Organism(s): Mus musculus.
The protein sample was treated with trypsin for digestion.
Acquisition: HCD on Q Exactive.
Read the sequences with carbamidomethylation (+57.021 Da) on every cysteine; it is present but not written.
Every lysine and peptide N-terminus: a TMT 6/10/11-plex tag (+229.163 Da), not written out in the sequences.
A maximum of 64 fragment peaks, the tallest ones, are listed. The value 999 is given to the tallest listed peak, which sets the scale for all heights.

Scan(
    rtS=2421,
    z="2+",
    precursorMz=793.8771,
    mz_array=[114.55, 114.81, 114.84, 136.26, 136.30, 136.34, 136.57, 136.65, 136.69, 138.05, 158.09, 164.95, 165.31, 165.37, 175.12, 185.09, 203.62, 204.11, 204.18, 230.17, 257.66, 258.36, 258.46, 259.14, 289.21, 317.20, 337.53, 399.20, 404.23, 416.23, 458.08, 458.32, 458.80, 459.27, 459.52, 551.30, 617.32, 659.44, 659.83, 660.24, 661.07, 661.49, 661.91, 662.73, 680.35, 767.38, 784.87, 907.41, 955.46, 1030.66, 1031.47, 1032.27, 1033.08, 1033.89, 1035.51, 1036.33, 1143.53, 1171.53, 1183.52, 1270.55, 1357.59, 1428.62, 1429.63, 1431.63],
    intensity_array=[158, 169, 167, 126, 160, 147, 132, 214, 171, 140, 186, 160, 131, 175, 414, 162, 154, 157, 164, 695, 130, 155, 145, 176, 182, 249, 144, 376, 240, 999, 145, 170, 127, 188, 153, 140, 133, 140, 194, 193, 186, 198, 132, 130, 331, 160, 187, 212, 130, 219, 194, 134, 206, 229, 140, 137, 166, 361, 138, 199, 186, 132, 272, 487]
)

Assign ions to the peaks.
y_1-NH3: 158.09
y_1: 175.12
whole tag: 230.17
a_1: 289.21
b_1: 317.20
y_4-NH3: 399.20
b_2: 404.23
y_4: 416.23
b_3: 551.30
b_4: 680.35
b_5: 767.38
precursor-H2O(2+): 784.87
y_9: 907.41
b_7: 955.46
a_9: 1143.53
b_9: 1171.53
y_11: 1183.52
y_12: 1270.55

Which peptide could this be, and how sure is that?
SSFESTSSEPSGR
Chance of being right: 99%

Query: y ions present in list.
y1, y4, y9, y11 and y12.

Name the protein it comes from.
Methylated-DNA--protein-cysteine methyltransferase (Mgmt, P26187), residues 198 to 210.